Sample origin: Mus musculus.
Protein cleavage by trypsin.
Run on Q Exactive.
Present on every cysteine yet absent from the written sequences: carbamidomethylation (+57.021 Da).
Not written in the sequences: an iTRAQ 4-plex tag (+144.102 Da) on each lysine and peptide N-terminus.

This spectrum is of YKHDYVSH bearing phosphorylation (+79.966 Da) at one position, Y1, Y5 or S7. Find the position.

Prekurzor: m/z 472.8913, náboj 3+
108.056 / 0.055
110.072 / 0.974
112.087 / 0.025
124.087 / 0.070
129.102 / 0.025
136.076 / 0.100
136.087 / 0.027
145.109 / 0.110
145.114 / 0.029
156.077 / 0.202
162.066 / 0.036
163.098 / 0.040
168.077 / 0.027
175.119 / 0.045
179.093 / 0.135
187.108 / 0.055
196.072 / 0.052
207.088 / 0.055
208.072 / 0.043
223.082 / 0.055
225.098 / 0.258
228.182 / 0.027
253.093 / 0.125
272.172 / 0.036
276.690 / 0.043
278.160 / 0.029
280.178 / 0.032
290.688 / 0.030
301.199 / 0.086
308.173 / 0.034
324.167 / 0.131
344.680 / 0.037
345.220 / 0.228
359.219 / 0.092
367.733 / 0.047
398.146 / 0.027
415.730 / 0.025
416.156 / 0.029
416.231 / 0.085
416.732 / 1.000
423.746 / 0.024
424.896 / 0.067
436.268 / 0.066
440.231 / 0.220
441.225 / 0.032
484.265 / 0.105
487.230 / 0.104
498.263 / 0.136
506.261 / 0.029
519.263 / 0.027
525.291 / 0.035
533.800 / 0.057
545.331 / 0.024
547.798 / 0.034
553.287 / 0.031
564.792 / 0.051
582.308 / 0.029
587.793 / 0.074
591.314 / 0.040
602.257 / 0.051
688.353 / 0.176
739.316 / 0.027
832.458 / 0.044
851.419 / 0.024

Compatible with b5^2+ at 498.263 and b6^2+ at 547.798: S7. Not compatible: Y5. The observation of b3^2+ at 359.219, b4^2+ at 416.732 and b5^2+ at 498.263 is consistent with S7 and inconsistent with Y1. The modification is on S7: YKHDYVS(+79.97)H.

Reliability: 99%
Peak annotations: 110.072 [imm(H)], 136.076 [imm(Y)], 145.109 [whole tag], 156.077 [y1], 225.098 [y2-98], 253.093 [internal HD], 280.178 [a1], 290.688 [b2^2+], 308.173 [b1], 324.167 [y3-98], 359.219 [b3^2+], 416.156 [internal HDY], 416.732 [b4^2+], 440.231 [parent-98^3+], 487.230 [y4-98], 498.263 [b5^2+], 506.261 [y7-98^2+], 525.291 [internal KHD], 547.798 [b6^2+], 582.308 [b7-98^2+], 602.257 [y5-98], 688.353 [internal KHDY], 739.316 [y6-98], 832.458 [b4]